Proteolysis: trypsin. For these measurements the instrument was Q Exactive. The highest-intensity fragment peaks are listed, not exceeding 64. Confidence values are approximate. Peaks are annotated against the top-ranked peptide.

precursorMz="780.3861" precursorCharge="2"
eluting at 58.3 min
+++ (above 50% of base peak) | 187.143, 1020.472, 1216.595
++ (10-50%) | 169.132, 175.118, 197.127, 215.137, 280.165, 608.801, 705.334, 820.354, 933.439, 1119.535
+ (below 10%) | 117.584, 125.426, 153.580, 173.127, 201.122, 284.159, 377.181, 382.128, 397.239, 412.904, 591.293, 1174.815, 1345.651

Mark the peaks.
y_1 at 175.118, y_5 at 591.293, y_6 at 705.334, y_7 at 820.354, y_8 at 933.439, y_9 at 1020.472, y_10 at 1119.535, y_11 at 1216.595, y_11^2 at 608.801, y_12 at 1345.651, b_2 at 215.137, b_2-H2O at 197.127, a_2 at 187.143, internal-SI-CO at 173.127, internal-SI at 201.122, internal-PVS at 284.159

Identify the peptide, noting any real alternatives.
TIEPVSIDNGVMER, confident